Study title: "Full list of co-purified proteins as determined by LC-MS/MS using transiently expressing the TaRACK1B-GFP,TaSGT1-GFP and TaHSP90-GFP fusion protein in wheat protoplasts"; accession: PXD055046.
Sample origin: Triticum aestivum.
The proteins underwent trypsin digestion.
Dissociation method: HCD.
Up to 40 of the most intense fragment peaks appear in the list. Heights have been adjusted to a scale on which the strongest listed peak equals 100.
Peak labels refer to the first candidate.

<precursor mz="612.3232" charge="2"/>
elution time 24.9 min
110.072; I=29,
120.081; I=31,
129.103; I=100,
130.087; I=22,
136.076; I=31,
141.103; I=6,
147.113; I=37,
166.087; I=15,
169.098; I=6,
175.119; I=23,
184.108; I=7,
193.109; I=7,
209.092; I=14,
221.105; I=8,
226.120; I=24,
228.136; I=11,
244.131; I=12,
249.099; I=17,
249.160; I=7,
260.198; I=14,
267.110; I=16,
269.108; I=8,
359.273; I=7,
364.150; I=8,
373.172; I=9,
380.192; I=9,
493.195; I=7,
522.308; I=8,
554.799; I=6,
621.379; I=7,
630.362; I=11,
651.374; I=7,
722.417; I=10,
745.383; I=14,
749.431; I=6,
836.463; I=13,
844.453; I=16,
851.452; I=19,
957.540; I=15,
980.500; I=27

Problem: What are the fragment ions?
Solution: 175.119 [y(1) +R]; 630.362 [y(6)]; 745.383 [y(7) +D]; 844.453 [y(8) +V]; 957.540 [y(9) +L]; 267.110 [b(2) +EH]; 380.192 [b(3) +L]; 249.099 [b(2)-H2O]; 228.136 [internal AGV]; 110.072 [imm. H]

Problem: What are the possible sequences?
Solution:
#1 EHLVDAGVEVR (0.99)

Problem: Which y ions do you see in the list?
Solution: y1, y6, y7, y8 and y9.